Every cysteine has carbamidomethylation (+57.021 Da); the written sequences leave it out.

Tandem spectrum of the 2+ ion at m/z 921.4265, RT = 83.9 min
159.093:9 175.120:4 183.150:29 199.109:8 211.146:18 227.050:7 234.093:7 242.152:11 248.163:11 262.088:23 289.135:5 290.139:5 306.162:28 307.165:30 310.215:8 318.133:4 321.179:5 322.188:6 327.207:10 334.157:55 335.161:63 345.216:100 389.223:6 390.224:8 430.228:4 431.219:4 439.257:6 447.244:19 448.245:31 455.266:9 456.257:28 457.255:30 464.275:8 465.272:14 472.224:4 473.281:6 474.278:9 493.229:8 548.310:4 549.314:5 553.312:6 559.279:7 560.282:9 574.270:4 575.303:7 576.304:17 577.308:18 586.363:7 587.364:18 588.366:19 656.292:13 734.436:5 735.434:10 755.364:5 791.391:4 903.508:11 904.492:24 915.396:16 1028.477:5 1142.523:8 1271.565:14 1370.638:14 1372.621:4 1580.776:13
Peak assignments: 234.093 (a2), 262.088 (b2), 321.179 (y3), 472.224 (b4), 493.229 (y5), 656.292 (y6), 755.364 (y7), 915.396 (y8), 1028.477 (y9), 1142.523 (y10), 1271.565 (y11), 1370.638 (y12), 1580.776 (y14)
Candidates, best first:
* TCPIVENICVYGDSSK	secure
Elemental formula: C77H124N20O28S2; Explained intensity: 15%; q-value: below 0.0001; Precursor neutral mass: 1840.838 Da; Residues whose order the peaks leave open: T1-C2, P3-I4, G12-D13, S14-K16

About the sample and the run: Source organism: Bombyx mori. Conditions of this sample: material: whole animal; time: egg, freshly laid (white); stage: egg. Proteolytic enzyme: trypsin. Spectra were recorded on Orbitrap Exploris 480 using HCD fragmentation.